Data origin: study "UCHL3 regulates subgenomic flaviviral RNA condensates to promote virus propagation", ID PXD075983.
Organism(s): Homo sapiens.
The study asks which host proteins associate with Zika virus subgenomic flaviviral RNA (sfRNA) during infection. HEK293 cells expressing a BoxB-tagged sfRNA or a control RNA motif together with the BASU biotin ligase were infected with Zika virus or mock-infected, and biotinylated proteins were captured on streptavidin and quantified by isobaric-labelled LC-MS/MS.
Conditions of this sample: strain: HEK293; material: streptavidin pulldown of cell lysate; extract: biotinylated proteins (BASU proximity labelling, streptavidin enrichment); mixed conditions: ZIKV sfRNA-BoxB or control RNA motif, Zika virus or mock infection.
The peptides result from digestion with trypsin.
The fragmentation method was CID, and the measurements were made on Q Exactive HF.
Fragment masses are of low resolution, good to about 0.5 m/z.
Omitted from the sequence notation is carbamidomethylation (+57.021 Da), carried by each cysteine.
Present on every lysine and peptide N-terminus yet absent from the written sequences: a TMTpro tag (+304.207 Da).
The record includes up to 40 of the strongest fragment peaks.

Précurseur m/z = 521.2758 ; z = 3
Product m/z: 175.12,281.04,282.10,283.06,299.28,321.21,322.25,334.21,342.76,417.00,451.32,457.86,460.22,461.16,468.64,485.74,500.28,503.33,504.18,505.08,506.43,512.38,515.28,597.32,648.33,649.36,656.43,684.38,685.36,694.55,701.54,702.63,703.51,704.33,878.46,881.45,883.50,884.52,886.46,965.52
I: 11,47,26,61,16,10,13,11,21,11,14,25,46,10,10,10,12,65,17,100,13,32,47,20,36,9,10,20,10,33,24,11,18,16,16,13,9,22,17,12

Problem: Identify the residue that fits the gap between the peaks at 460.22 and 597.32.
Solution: A residue mass of 137.06, that of histidine (H), matches the observed gap of 137.10.

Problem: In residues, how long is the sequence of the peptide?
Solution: The peptide is 11 residues long.

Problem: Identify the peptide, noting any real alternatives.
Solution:
#1 TLETESHGLDR (99%)

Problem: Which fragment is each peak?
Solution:
515.28,precursor-H2O³⁺
460.22,y4
648.33,b3
694.55,b10²⁺
457.86,y8²⁺
342.76,y6²⁺
597.32,y5
684.38,y6
878.46,b5
299.28,y5²⁺
965.52,b6
175.12,y1
461.16,y4 iso1
685.36,y6 iso1
649.36,b3 iso1